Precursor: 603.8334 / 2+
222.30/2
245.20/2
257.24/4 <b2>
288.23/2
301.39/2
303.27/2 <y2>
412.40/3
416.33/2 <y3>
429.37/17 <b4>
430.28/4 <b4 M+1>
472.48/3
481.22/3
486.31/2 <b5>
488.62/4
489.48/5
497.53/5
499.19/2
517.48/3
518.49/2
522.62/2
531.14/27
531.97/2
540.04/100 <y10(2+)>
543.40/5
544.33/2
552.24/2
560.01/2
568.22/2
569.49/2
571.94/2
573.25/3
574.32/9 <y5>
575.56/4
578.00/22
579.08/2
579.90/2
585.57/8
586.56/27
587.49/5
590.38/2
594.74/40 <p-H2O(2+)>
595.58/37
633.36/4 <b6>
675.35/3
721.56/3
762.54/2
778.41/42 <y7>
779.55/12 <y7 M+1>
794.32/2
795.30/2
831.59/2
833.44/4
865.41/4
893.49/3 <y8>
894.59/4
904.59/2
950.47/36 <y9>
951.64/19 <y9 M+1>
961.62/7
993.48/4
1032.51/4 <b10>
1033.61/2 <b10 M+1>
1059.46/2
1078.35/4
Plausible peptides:
  KKGDGFGTIQR (confidence 0.99)
Precursor mass error: +0.5 ppm; Explained intensity: 55%; Backbone bonds with an ion: 9 of 10; Residues the ladder does not order: G7-T8

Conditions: The study's record names Bathymodiolus thermophilus and Bathymodiolus azoricus. Conditions of this sample: material: gill tissue. The proteins were cleaved with trypsin. The fragment scans are low resolution (about ±0.5 m/z).